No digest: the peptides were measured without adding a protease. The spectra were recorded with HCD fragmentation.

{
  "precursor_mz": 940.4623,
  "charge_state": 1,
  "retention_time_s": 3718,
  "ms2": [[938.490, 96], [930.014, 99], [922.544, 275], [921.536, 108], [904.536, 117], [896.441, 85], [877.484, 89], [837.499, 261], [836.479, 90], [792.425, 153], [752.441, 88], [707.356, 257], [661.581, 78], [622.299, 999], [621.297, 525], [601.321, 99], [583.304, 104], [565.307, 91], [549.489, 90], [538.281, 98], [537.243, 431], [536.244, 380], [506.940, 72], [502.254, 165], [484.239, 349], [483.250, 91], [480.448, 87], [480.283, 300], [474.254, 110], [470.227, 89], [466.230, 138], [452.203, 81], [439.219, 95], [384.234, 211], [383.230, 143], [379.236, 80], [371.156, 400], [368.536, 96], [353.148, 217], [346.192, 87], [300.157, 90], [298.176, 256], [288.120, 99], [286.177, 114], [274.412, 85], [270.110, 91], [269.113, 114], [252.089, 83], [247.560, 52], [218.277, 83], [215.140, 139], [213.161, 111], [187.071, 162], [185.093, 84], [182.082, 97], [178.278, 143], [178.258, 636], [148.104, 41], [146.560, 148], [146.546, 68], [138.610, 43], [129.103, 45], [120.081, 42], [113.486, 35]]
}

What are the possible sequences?
GETTLVASY
ID confidence: very strong
Competing matches: none found

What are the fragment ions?
y1 = 182.082; y2 = 269.113; y4 = 439.219; b2 = 187.071; b3 = 288.120; b5 = 502.254; b6 = 601.321; b4-18 = 371.156; b5-18 = 484.239; b6-18 = 583.304; a5 = 474.254

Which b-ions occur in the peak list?
b2, b3, b5 and b6.

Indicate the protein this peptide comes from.
Centrosomal protein of 76 kDa (CEP76, Q8TAP6), residues 203 to 211.

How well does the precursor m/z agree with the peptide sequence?
The error is +0.1 ppm, given a calculated m/z of 940.4622.

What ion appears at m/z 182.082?
m/z 182.082 is y1: the last residue (Y), charge 1+.